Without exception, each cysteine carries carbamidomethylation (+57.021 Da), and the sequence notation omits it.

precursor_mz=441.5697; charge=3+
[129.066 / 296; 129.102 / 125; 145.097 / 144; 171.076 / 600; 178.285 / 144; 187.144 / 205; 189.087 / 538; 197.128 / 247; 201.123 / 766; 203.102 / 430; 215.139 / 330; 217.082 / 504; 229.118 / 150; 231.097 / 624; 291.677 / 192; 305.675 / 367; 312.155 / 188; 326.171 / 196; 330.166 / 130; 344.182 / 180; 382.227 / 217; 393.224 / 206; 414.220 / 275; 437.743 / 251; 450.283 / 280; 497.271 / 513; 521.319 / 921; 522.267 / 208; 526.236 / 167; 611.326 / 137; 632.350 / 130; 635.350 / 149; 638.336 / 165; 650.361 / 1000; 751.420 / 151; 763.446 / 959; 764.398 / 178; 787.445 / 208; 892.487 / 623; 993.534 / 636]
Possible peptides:
1) TDITELEAFRK: almost certain, 99%
Elemental formula: C58H95N15O20
Precursor mass error: -0.4 ppm
Backbone bonds with an ion: 8 of 10
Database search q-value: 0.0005
Taxon: Escherichia coli
Peak assignments:
450.283 y3
521.319 y4
650.361 y5
763.446 y6
382.227 y6^2+
892.487 y7
993.534 y8
497.271 y8^2+
611.326 y10^2+
217.082 b2
330.166 b3
129.102 y1-H2O
632.350 y5-H2O
437.743 y7-H2O^2+
312.155 b3-H2O
189.087 a2
187.144 internal IT-CO
197.128 internal IT-H2O
201.123 internal DI-CO
203.102 internal TE-CO
215.139 internal IT
229.118 internal DI
231.097 internal TE
326.171 internal ITE-H2O
344.182 internal ITE

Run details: Derived from Escherichia coli. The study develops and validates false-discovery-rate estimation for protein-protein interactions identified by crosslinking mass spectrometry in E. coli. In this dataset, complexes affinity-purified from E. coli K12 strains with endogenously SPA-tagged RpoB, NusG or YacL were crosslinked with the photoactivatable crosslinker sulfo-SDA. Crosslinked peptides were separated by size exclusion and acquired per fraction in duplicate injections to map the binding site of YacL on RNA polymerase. Sample details: run type: fraction series; strain: K12; material: affinity pull-down eluate from cell lysate; genotype: SPA-tagged rpoB; treatment: anti-FLAG pull-down, bait RpoB; extract: sulfo-SDA crosslinked tryptic peptides, peptide size exclusion fraction; fraction: SEC fraction 10. Proteins were cut into peptides with trypsin. Acquired on Orbitrap Fusion Lumos.